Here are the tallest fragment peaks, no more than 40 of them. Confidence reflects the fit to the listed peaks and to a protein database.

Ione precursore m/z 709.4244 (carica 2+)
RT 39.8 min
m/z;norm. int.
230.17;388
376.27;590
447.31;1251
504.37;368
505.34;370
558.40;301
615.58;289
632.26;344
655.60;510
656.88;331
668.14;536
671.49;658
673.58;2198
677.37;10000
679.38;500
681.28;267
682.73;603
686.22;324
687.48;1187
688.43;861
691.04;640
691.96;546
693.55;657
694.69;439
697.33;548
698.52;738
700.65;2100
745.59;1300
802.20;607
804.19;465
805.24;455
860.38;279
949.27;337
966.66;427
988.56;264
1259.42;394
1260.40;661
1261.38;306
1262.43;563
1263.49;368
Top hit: [+229.1629]-SLQDLQQK[+229.1629] (99%)
Modifications: a TMT 6/10/11-plex tag on the N-terminus and a TMT 6/10/11-plex tag on K8
Chemical formula: C56[13C]8H110N14[15N]2O19
Error: +0.0 ppm
Matched intensity: 23%
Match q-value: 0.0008
Source protein: Ankyrin repeat domain-containing protein 27 (ANKRD27, Q96NW4)
Position in protein: 245-252
Taxon: Homo sapiens
Order not fixed by the main ion series: S1-L2, L5-Q6
Peak labels:
y1 376.27
y2 504.37
b3 558.40
y3-NH3 615.58
b4-H2O 655.60
b4 673.58
p-H2O++ 700.65
y4 745.59
y6 988.56

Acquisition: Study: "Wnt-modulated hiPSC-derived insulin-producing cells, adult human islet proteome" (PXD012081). Sample from Homo sapiens. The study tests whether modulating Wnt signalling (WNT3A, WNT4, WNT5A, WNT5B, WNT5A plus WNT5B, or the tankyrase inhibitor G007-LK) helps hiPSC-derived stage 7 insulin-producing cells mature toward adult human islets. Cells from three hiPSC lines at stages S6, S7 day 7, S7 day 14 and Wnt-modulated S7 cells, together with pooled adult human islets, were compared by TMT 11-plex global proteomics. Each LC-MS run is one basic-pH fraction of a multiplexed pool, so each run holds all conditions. Conditions of this sample: run type: fraction series; material: hiPSC-derived pancreatic endocrine cells and adult pancreatic islets (mixed in TMT pool); extract: basic pH reversed-phase peptide fraction. Enzyme: trypsin. Setup: Orbitrap Fusion, CID. Expect fragment mass errors of up to 0.5 m/z.